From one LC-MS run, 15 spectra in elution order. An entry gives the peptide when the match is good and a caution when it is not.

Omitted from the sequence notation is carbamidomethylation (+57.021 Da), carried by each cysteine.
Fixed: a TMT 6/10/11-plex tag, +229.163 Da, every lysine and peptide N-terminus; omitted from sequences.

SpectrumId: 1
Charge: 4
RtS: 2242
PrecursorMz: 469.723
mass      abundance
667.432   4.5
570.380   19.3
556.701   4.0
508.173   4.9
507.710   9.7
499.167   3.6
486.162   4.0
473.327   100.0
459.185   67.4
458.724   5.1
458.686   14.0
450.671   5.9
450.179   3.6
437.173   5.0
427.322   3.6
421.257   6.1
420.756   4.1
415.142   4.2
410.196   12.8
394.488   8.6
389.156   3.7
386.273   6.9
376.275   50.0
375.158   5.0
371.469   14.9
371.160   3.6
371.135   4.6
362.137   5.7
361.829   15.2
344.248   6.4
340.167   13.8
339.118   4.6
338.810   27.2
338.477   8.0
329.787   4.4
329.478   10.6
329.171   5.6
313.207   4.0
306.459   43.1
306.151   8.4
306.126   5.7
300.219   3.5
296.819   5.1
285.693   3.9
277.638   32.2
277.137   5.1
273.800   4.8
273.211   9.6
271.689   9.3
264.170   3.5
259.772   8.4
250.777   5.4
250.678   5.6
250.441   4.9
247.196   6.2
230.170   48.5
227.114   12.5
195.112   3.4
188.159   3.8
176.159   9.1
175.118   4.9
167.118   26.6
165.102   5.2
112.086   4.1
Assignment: RQS[+79.9663]S[+79.9663]ADGSQPPK (35%); RQSS[+79.9663]ADGS[+79.9663]QPPK (30%); RQS[+79.9663]SADGS[+79.9663]QPPK (25%)
Neutral mass: 1874.863 Da
Interpreted peaks (top candidate):
R-17 immonium: 112.086
whole tag: 230.170
y(3)^2: 285.693
y(1): 376.275
b(1): 386.273
y(2): 473.327
y(3): 570.380

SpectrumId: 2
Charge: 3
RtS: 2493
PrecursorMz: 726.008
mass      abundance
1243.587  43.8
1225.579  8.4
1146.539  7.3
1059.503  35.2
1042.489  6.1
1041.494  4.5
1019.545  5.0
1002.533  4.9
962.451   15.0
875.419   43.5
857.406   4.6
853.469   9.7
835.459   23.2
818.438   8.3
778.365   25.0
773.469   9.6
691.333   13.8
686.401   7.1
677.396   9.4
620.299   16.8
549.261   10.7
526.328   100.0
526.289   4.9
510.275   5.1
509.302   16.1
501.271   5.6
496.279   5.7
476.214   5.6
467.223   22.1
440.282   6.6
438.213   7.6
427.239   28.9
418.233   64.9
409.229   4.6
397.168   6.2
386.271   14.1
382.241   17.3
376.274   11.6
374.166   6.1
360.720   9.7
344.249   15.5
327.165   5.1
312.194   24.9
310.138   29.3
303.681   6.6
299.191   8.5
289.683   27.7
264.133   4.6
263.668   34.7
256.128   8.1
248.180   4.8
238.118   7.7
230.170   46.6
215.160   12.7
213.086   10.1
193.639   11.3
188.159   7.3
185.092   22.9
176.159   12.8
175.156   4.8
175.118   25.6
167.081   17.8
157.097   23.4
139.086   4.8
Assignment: RAS[+79.9663]PPDPSPSPSAASASER (90%)
Neutral mass: 2175.002 Da | Order not shown by the fragments: A2-D6, S15-E18
Interpreted peaks:
internal PS-28: 157.097
internal PS-18: 167.081
y(1): 175.118
internal PS: 185.092
b(1)^2: 193.639
internal PD: 213.086
whole tag: 230.170
internal PSA-18: 238.118
internal PSA: 256.128
b(3)-98^2: 263.668
internal PPD: 310.138
b(4)-98^2: 312.194
internal PSAA: 327.165
b(5)-98^2: 360.720
y(3)-17: 374.166
b(1): 386.271
internal PDPS: 397.168
b(6)-98^2: 418.233
y(9)^2: 438.213
b(2)-17: 440.282
b(6)^2: 467.223
b(8)-98^2: 510.275
b(3)-98: 526.328
y(5): 549.261
y(6): 620.299
y(7): 691.333
y(8): 778.365
b(6)-98: 835.459
y(9)-18: 857.406
y(9): 875.419
y(10): 962.451
b(8)-98: 1019.545
y(11)-18: 1041.494
y(11): 1059.503
y(12): 1146.539
y(13)-18: 1225.579
y(13): 1243.587

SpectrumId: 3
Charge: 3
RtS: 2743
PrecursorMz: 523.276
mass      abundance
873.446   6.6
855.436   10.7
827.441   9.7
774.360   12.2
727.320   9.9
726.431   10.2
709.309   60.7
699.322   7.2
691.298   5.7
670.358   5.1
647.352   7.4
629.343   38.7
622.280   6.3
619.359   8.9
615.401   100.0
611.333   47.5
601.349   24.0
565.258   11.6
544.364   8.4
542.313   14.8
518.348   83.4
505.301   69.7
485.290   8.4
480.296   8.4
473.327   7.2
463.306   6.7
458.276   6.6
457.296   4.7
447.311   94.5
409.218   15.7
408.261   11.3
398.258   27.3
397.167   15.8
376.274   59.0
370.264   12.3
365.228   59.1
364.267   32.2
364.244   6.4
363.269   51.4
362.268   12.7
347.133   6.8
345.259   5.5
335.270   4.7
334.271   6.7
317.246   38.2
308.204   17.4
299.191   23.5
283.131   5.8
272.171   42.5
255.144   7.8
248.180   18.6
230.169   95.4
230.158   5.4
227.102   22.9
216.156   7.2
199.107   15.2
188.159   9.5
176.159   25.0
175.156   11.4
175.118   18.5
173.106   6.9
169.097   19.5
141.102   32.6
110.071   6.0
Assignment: S[+79.9663]VSGSPEPAAK (99%)
Neutral mass: 1566.806 Da | Order not shown by the fragments: V2-S5, P6-E7
Interpreted peaks:
whole tag: 230.169
y(4)^2: 308.204
y(1): 376.274
b(1): 397.167
b(2)-98: 398.258
y(2): 447.311
b(3)-98: 485.290
y(3): 518.348
b(4)-98: 542.313
b(3)-18: 565.258
y(4): 615.401
b(4)-18: 622.280
b(5)-98: 629.343
a(5): 699.322
b(5)-18: 709.309
y(5)-18: 726.431
b(5): 727.320
b(7)-98: 855.436

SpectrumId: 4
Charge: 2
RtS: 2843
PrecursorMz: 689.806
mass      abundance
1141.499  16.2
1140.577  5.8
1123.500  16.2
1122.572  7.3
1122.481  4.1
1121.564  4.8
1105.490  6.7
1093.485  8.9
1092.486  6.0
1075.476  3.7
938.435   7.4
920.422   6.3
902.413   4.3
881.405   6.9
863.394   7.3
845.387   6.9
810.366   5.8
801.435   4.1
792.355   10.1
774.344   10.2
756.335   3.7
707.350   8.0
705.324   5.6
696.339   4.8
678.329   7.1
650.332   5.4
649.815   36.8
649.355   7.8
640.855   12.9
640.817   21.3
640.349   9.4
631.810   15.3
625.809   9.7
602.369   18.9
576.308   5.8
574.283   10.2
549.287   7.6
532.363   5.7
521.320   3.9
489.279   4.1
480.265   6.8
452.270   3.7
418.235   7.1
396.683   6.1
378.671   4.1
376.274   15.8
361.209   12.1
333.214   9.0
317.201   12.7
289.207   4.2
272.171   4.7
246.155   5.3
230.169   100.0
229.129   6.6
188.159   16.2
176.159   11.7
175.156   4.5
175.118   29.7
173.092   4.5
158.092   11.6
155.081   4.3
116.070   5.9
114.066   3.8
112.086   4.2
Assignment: MGSS[+79.9663]MSAATAR (70%); MGS[+79.9663]SMSAATAR (30%)
Neutral mass: 1377.597 Da
Interpreted peaks (top candidate):
R-17 immonium: 112.086
y(1)-17: 158.092
y(1): 175.118
y(2)-17: 229.129
whole tag: 230.169
y(2): 246.155
a(1): 333.214
b(1): 361.209
b(2): 418.235
y(5): 489.279
b(4)-98: 574.283
y(6): 576.308
prec-98^2: 640.817
b(5)-98: 705.324
y(7): 707.350
b(6)-98: 792.355
b(7)-98: 863.394
y(10)-98: 920.422

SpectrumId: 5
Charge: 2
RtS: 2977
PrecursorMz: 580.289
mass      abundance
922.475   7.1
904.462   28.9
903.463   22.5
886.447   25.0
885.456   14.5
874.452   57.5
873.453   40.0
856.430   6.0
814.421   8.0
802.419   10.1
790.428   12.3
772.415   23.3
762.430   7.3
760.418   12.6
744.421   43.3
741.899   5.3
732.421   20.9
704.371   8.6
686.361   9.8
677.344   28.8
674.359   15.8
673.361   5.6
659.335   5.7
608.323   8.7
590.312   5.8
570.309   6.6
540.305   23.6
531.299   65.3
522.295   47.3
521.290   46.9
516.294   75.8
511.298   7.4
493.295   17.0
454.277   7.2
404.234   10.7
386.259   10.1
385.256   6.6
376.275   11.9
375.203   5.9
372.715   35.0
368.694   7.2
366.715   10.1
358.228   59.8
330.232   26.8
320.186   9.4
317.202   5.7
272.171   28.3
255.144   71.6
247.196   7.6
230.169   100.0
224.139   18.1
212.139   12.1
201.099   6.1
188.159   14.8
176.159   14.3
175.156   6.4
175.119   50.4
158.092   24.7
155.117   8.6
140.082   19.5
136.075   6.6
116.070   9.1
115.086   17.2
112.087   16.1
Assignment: QYSS[+79.9663]LPR (98%)
Neutral mass: 1158.563 Da | Order not shown by the fragments: none
Interpreted peaks:
R-17 immonium: 112.087
Y immonium: 136.075
y(1)-17: 158.092
y(1): 175.119
whole tag: 230.169
y(2)-17: 255.144
y(2): 272.171
a(1): 330.232
b(1): 358.228
y(3): 385.256
y(4)-98: 454.277
a(2): 493.295
b(2): 521.290
prec-98^2: 531.299
b(3)-18: 590.312
b(3): 608.323
b(4)-98: 677.344
y(6)-98: 704.371
b(5)-98: 790.428

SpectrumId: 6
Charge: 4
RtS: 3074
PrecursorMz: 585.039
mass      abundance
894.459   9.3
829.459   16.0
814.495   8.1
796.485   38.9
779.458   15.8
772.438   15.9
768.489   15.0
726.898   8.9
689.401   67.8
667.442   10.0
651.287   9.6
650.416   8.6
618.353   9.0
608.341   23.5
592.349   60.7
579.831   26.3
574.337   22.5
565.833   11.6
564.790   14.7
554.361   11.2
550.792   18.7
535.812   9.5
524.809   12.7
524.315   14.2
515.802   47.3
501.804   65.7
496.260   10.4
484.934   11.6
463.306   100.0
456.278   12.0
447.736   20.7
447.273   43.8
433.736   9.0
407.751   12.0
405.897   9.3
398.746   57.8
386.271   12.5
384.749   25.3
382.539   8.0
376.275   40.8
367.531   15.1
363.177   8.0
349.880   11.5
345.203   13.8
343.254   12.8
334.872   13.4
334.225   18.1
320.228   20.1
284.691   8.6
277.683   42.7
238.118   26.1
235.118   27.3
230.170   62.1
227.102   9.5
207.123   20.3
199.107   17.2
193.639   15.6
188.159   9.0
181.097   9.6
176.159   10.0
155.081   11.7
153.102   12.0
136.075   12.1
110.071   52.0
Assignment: RVS[+79.9663]LEPHQGPGT[+79.9663]PESK (99%)
Neutral mass: 2336.127 Da | Order not shown by the fragments: V2-E5, Q8-T12
Interpreted peaks:
H immonium: 110.071
internal GP: 155.081
b(1)^2: 193.639
internal EP-28: 199.107
internal PH-28: 207.123
internal EP: 227.102
whole tag: 230.170
internal PH: 235.118
b(3)-98^2: 277.683
b(4)-98^2: 334.225
y(4)^2: 345.203
internal PHQ: 363.177
y(1): 376.275
b(1): 386.271
b(5)-98^2: 398.746
b(6)-98^2: 447.273
b(5)^2: 447.736
y(2): 463.306
b(6)^2: 496.260
b(7)-98^2: 515.802
b(3)-98: 554.361
b(7)^2: 564.790
y(3)-18: 574.337
b(8)-98^2: 579.831
y(3): 592.349
b(9)-98^2: 608.341
y(15)^3: 651.287
b(4)-98: 667.442
y(4): 689.401
y(5)-98: 772.438
b(5)-98: 796.485
y(6)-98: 829.459
b(5): 894.459

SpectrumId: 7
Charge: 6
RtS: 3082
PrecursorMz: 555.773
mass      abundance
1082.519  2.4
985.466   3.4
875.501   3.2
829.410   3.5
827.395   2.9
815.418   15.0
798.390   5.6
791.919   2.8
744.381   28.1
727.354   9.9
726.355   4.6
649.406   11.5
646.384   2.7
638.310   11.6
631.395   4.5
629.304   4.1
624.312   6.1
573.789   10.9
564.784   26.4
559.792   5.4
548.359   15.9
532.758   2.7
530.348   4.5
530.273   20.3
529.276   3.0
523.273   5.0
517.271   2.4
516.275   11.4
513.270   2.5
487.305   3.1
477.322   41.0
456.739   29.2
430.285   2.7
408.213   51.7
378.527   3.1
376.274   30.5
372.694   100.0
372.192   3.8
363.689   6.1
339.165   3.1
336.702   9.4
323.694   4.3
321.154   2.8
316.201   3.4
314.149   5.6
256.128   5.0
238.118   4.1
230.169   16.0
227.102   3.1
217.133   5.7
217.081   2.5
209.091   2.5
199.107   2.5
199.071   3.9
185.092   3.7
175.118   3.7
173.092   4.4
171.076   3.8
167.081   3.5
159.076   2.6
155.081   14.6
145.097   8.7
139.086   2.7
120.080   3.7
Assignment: RGEGDAPFSEPGTTSTQRPSS[+79.9663]PETATK (30%); RGEGDAPFS[+79.9663]EPGTTSTQRPSSPETATK (20%); RGEGDAPFSEPGTTS[+79.9663]TQRPSSPETATK (10%); RGEGDAPFSEPGTTSTQRPS[+79.9663]SPETATK (10%); none of these (30%)
Neutral mass: 3328.594 Da
Interpreted peaks (top candidate):
F immonium: 120.080
internal TA-28: 145.097
internal PG: 155.081
internal GT: 159.076
internal PS-18: 167.081
internal TA: 173.092
internal PS: 185.092
internal SE-18: 199.071
internal EP-28: 199.107
internal EP-18: 209.091
internal SE: 217.081
internal EP: 227.102
whole tag: 230.169
internal PGT-18: 238.118
internal PGT: 256.128
y(4)-18^2: 316.201
b(5)-18^2: 363.689
b(5)^2: 372.694
y(1): 376.274
b(6)^2: 408.213
b(7)^2: 456.739
y(2): 477.322
y(8)-98^2: 516.275
b(8)^2: 530.273
y(3)-18: 530.348
y(3): 548.359
b(9)-18^2: 564.784
b(9)^2: 573.789
b(10)-18^2: 629.304
y(4)-18: 631.395
b(10)^2: 638.310
y(4): 649.406
b(5)-17: 727.354
b(5): 744.381
b(6)-17: 798.390
b(6): 815.418
y(6): 875.501

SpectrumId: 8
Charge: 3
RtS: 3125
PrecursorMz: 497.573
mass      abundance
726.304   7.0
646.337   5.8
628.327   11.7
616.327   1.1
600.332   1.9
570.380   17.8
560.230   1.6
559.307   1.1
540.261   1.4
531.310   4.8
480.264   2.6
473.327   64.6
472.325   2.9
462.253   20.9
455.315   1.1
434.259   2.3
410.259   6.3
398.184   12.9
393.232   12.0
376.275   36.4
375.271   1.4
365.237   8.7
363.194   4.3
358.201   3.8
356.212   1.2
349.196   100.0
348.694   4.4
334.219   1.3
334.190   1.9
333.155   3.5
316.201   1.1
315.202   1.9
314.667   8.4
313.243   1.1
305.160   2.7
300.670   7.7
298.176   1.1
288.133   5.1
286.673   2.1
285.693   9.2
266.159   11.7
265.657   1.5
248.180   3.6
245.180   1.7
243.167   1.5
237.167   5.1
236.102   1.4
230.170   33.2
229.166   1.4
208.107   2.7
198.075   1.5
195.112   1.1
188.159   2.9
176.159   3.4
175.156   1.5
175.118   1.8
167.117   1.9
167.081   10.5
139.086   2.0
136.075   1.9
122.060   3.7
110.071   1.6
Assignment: YS[+79.9663]PS[+79.9663]PPPK (99%)
Neutral mass: 1489.697 Da | Order not shown by the fragments: P3-S4
Interpreted peaks:
Y immonium: 136.075
whole tag: 230.170
y(2)^2: 237.167
y(3)^2: 285.693
y(4)^2: 334.219
a(1): 365.237
y(1): 376.275
b(1): 393.232
y(2)-18: 455.315
b(2)-98: 462.253
y(2): 473.327
b(3)-98: 559.307
b(2): 560.230
y(3): 570.380
b(4)-98: 726.304

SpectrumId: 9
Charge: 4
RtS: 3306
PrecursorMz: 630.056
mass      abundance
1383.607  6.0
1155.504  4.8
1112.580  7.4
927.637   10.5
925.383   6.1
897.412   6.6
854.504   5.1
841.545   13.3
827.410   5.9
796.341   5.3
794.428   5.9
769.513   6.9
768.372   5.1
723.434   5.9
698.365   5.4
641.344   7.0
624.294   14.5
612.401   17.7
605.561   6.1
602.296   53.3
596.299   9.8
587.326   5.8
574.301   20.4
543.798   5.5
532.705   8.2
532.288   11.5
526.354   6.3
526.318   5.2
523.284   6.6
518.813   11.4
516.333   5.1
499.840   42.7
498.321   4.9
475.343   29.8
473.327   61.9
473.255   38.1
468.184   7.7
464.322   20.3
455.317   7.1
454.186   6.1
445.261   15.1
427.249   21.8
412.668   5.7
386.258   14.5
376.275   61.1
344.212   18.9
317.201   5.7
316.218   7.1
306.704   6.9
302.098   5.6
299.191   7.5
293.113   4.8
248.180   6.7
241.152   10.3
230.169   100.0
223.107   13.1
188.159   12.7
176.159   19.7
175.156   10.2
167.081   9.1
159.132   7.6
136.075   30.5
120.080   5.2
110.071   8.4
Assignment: SQVNGEAGS[+79.9663]YEMTNQHVK (45%); SQVNGEAGSY[+79.9663]EMTNQHVK (35%); S[+79.9663]QVNGEAGSYEMTNQHVK (5%)
Neutral mass: 2516.195 Da
Interpreted peaks (top candidate):
H immonium: 110.071
Y immonium: 136.075
whole tag: 230.169
y(3)^2: 306.704
b(1): 317.201
y(1): 376.275
b(2)-18: 427.249
b(2): 445.261
y(2): 475.343
a(3): 516.333
b(3)-18: 526.318
y(7)^2: 543.798
prec-98^4: 605.561
y(3): 612.401
b(4)-17: 641.344
b(5)-17: 698.365
y(4)-17: 723.434
b(6)-17: 827.410
y(5): 854.504

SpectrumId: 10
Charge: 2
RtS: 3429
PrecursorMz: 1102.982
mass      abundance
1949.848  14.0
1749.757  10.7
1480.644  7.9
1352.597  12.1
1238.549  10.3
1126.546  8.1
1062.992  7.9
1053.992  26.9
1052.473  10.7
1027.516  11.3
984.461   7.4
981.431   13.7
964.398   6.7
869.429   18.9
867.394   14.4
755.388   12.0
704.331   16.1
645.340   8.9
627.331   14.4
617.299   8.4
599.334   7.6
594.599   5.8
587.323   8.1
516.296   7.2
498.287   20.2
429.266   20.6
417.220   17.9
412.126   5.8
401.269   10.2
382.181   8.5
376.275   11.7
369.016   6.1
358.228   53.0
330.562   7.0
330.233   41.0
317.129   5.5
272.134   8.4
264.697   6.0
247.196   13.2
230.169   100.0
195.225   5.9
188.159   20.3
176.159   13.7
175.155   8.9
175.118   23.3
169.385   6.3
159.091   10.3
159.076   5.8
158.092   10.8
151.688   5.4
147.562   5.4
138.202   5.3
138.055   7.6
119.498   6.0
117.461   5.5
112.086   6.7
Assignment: QAS[+79.9663]EQNWANYSAEQNR (99%)
Neutral mass: 2203.949 Da | Order not shown by the fragments: S3-E4, A12-E13, Q14-N15
Interpreted peaks:
R-17 immonium: 112.086
y(1)-17: 158.092
internal SA: 159.076
W immonium: 159.091
y(1): 175.118
whole tag: 230.169
y(2)-17: 272.134
a(1): 330.233
b(1): 358.228
a(2): 401.269
y(3): 417.220
b(2): 429.266
b(3)-98: 498.287
y(5): 617.299
b(4)-98: 627.331
y(6): 704.331
b(5)-98: 755.388
y(7): 867.394
b(6)-98: 869.429
y(8): 981.431
y(9): 1052.473
prec-98^2: 1053.992
b(8)-98: 1126.546
y(10): 1238.549
y(11): 1352.597
y(12): 1480.644
y(15)-98: 1749.757

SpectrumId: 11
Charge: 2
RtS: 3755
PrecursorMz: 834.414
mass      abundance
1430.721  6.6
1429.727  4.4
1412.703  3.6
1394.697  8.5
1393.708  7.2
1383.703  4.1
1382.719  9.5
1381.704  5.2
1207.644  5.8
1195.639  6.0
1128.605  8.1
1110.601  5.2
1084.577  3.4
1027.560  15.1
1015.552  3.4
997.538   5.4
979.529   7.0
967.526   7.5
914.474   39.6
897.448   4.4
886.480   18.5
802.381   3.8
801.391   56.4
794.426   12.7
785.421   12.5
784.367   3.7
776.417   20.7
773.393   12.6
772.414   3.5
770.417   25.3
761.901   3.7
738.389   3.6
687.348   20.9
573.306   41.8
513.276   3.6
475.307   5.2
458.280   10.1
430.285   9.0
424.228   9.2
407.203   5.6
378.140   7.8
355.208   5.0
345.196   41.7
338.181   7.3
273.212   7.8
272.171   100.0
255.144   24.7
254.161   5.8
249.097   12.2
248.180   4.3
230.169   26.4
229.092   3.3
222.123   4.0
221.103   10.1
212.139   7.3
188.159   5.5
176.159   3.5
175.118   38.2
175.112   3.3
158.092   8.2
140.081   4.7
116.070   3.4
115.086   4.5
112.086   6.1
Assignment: DIDNNLITST[+79.9663]PR (98%)
Neutral mass: 1666.813 Da | Order not shown by the fragments: S9-T10
Interpreted peaks:
R-17 immonium: 112.086
y(1)-17: 158.092
y(1): 175.118
internal NN: 229.092
whole tag: 230.169
y(2)-18: 254.161
y(2)-17: 255.144
y(2): 272.171
b(1): 345.196
y(3)-98: 355.208
a(2): 430.285
b(2): 458.280
b(3): 573.306
b(4): 687.348
a(5): 773.393
b(5)-17: 784.367
prec-98^2: 785.421
b(5): 801.391
a(6): 886.480
b(6)-17: 897.448
b(6): 914.474
y(9)-98: 997.538
b(7): 1027.560
b(8)-18: 1110.601
b(8): 1128.605

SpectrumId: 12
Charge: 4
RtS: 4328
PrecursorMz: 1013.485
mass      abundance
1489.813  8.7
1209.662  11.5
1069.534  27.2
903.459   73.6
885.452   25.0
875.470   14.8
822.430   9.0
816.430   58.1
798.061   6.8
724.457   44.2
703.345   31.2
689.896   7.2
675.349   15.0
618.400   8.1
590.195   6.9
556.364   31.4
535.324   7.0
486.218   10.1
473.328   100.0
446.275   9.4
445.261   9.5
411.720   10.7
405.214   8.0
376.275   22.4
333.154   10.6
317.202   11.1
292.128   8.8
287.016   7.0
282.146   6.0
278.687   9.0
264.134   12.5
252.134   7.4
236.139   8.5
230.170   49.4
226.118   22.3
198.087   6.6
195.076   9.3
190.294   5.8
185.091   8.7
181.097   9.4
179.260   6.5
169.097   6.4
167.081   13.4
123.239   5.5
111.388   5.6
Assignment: SQEELSPS[+79.9663]PPLLNPSTPQSTESQPTTGEPAT[+79.9663]PK (80%); none of these (20%)
Neutral mass: 4049.911 Da
Interpreted peaks:
internal SP-18: 167.081
internal PA: 169.097
internal SP: 185.091
internal PQ: 226.118
whole tag: 230.170
y(3)-98^2: 278.687
b(1): 317.202
y(1): 376.275
y(5)^2: 411.720
b(2): 445.261
y(2): 473.328
internal PTTGE: 486.218
internal PPLLN: 535.324
y(3)-98: 556.364
a(4): 675.349
b(4): 703.345
y(5)-98: 724.457
b(5): 816.430
y(5): 822.430
a(6): 875.470
b(6)-18: 885.452
b(6): 903.459
b(8)-98: 1069.534
y(10)-98: 1209.662
b(12)-98: 1489.813

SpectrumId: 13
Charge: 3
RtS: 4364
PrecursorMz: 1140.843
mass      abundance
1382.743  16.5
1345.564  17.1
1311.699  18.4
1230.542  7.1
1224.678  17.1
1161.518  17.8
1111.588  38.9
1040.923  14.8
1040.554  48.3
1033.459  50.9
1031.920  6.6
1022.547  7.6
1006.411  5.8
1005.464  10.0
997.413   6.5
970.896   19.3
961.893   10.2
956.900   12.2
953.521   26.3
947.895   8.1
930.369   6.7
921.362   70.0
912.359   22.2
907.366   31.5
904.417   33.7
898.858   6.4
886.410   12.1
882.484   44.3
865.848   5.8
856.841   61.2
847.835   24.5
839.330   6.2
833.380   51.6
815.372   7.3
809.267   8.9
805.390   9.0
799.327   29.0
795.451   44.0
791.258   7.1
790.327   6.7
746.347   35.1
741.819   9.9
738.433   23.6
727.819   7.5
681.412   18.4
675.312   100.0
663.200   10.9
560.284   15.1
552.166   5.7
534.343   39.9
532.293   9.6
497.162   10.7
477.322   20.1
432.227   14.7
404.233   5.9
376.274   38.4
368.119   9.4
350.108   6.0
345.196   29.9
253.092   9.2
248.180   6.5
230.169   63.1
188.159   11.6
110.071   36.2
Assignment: DSQDASAEQS[+79.9663]DHDDEVASLASASGGFGTK (99%)
Neutral mass: 3419.507 Da | Order not shown by the fragments: S10-V16
Interpreted peaks:
H immonium: 110.071
whole tag: 230.169
internal DH: 253.092
b(1): 345.196
internal DHD: 368.119
y(1): 376.274
a(2): 404.233
b(2): 432.227
y(2): 477.322
internal HDDE: 497.162
a(3): 532.293
y(3): 534.343
b(3): 560.284
b(4): 675.312
y(4): 681.412
y(5): 738.433
b(12)-98^2: 741.819
b(5): 746.347
y(6): 795.451
b(13)-98^2: 799.327
a(6): 805.390
b(6)-18: 815.372
b(6): 833.380
b(14)-98^2: 856.841
y(7): 882.484
b(7)-18: 886.410
b(7): 904.417
b(15)-98^2: 921.362
y(8): 953.521
b(16)-98^2: 970.896
a(8): 1005.464
b(17)-98^2: 1006.411
y(9)-18: 1022.547
b(8): 1033.459
y(9): 1040.554
y(10): 1111.588
b(9): 1161.518
y(11): 1224.678
b(10)-98: 1230.542
y(12): 1311.699
b(11)-98: 1345.564
y(13): 1382.743

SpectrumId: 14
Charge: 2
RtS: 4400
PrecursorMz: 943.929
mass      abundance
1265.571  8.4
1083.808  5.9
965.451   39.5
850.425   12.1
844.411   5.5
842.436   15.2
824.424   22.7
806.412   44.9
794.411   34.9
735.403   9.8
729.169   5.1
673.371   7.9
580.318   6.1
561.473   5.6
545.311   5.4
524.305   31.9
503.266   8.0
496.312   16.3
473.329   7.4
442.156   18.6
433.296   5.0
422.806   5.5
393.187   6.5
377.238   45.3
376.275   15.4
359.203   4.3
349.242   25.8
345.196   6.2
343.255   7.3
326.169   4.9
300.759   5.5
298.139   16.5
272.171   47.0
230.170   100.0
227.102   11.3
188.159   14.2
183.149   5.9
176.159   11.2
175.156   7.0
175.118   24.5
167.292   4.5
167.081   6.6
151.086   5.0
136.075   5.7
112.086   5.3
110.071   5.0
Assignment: FFPNDDPEAVS[+79.9663]SPR (65%); FFPNDDPEAVSS[+79.9663]PR (35%)
Neutral mass: 1885.843 Da
Interpreted peaks (top candidate):
R-17 immonium: 112.086
y(1): 175.118
internal PE: 227.102
whole tag: 230.170
y(2): 272.171
internal PEA: 298.139
a(1): 349.242
y(3): 359.203
b(1): 377.238
internal PNDD: 442.156
a(2): 496.312
b(2): 524.305
b(4): 735.403
y(8)-98: 824.424
b(5): 850.425
b(6): 965.451
y(12)-98: 1265.571

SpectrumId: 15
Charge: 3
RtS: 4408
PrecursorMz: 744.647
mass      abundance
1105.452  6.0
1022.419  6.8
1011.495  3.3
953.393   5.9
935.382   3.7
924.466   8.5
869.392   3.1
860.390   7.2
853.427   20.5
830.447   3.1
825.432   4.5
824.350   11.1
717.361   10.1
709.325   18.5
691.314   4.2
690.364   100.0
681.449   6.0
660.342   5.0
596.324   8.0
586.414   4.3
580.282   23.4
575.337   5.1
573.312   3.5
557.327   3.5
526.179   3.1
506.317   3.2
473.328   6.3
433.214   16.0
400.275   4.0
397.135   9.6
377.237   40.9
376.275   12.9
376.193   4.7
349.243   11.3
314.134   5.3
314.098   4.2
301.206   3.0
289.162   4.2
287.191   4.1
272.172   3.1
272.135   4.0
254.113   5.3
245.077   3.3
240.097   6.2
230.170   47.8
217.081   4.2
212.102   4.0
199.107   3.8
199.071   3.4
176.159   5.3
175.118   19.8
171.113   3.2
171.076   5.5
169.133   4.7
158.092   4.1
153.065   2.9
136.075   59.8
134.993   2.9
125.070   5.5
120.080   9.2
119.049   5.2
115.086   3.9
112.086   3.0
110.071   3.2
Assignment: FPTDYASTS[+79.9663]EDEFGSNR (80%); FPTDYAST[+79.9663]SEDEFGSNR (15%)
Neutral mass: 2230.919 Da
Interpreted peaks (top candidate):
R-17 immonium: 112.086
F immonium: 120.080
Y immonium: 136.075
y(1)-17: 158.092
internal PT-28: 171.113
y(1): 175.118
internal TD-18: 199.071
internal PT: 199.107
internal TD: 217.081
whole tag: 230.170
internal ED: 245.077
y(2)-17: 272.135
y(2): 289.162
internal PTD: 314.134
a(1): 349.243
y(3): 376.193
b(1): 377.237
y(4): 433.214
b(3)-18: 557.327
b(3): 575.337
y(5): 580.282
b(4): 690.364
y(6)-18: 691.314
y(6): 709.325
y(7): 824.350
a(5): 825.432
b(5): 853.427
b(6): 924.466
y(8)-18: 935.382
y(8): 953.393
b(7): 1011.495
y(9)-98: 1022.419

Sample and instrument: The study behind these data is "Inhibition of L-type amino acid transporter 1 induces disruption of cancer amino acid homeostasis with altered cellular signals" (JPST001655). Sample source (organism): Homo sapiens. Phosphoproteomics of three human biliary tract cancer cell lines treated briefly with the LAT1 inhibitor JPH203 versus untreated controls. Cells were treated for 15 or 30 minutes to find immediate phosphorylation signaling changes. Sample details: material: biliary tract cancer cells; strain: KKU-055; time: 30 min; extract: Fe(III)-IMAC phosphopeptide enrichment. Enzymatic digestion was performed using trypsin. Note that the instrument was Q Exactive.